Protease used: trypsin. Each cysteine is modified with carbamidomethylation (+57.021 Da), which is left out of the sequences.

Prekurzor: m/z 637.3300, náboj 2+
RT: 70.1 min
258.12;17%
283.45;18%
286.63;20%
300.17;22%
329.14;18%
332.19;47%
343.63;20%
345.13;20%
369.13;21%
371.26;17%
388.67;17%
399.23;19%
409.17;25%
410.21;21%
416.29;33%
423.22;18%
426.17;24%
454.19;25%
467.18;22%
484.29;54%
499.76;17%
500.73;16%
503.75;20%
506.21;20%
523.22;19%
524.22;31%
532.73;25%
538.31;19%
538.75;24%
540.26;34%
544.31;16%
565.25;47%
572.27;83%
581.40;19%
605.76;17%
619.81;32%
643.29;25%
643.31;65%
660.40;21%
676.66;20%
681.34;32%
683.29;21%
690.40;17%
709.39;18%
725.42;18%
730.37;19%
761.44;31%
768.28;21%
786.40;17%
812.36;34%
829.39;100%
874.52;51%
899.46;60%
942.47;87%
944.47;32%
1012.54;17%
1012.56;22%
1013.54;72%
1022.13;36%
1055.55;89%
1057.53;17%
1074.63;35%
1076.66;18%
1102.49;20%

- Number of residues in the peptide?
  10 residues.

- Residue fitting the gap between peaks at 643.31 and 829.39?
  Gap 186.08: tryptophan (W), residue mass 186.08.

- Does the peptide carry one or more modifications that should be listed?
  No modifications to list.

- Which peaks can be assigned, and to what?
  572.27 y4; 643.31 y5; 829.39 y6; 942.47 y7; 1055.55 y8; 332.19 b3; 812.36 y6-NH3; 426.17 YFD internal; 484.29 LIWA internal

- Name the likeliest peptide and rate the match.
  - AFLIWAYFDK (99%)
Probable second peptide in the scan: VVSIIAELLSTK (2+, m/z 636.89): 690.40 y6; 761.44 y7; 874.52 y8; 1074.63 y10